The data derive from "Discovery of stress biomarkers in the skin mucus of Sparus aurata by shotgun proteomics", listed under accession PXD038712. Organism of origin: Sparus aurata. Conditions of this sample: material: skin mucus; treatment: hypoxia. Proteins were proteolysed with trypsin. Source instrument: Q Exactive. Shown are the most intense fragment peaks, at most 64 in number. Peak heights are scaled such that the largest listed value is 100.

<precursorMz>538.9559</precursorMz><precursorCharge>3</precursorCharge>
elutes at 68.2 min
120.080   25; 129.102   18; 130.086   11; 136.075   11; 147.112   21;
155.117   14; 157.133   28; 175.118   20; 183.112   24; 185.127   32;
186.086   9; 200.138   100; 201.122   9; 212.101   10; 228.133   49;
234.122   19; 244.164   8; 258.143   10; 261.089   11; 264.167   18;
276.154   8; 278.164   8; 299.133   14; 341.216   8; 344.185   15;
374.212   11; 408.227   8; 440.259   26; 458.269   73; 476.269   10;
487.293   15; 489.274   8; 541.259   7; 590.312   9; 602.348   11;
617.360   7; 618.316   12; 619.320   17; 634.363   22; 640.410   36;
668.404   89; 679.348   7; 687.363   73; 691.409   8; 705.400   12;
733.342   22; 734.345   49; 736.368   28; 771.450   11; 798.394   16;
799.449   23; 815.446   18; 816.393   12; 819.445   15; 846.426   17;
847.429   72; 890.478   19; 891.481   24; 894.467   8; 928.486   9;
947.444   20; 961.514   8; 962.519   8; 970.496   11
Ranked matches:
1. RITSPLMEPNSIEK (confidence 99%)
Monoisotopic mass: 1613.8447 Da | Bonds covered: 9 of 13 | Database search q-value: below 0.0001 | Protein's organism: Sparus aurata | Observed mass: 1613.846 Da | Order not shown by the fragments: R1-S4, S11-I12
Annotated peaks:
120.080   25 [?]; 129.102   18 [y1-18]; 130.086   11 [y1-17]; 136.075   11 [?]; 147.112   21 [y1];
155.117   14 [?]; 157.133   28 [?]; 175.118   20 [?]; 183.112   24 [?]; 185.127   32 [?];
186.086   9 [?]; 200.138   100 [?]; 201.122   9 [?]; 212.101   10 [?]; 228.133   49 [?];
234.122   19 [?]; 244.164   8 [?]; 258.143   10 [y2-18]; 261.089   11 [?]; 264.167   18 [?];
276.154   8 [y2]; 278.164   8 [b5(2+)]; 299.133   14 [internal-PNS]; 341.216   8 [?]; 344.185   15 [y6(2+)];
374.212   11 [?]; 408.227   8 [?]; 440.259   26 [b4-18]; 458.269   73 [b4]; 476.269   10 [y4];
487.293   15 [?]; 489.274   8 [?]; 541.259   7 [internal-PNSIE]; 590.312   9 [y5]; 602.348   11 [?];
617.360   7 [?]; 618.316   12 [?]; 619.320   17 [?]; 634.363   22 [?]; 640.410   36 [a6];
668.404   89 [b6]; 679.348   7 [?]; 687.363   73 [y6]; 691.409   8 [?]; 705.400   12 [?];
733.342   22 [?]; 734.345   49 [?]; 736.368   28 [?]; 771.450   11 [a7]; 798.394   16 [y7-18];
799.449   23 [b7]; 815.446   18 [?]; 816.393   12 [?]; 819.445   15 [?]; 846.426   17 [?];
847.429   72 [?]; 890.478   19 [?]; 891.481   24 [?]; 894.467   8 [?]; 928.486   9 [b8];
947.444   20 [y8]; 961.514   8 [?]; 962.519   8 [?]; 970.496   11 [?]
Likely interfering peptide: LAANAFLAQR [z=2] - y1 175.118, b2 185.127, y3 374.212, y4 487.293, y5 634.363, y6 705.400, y7 819.445, y8 890.478, y9 961.514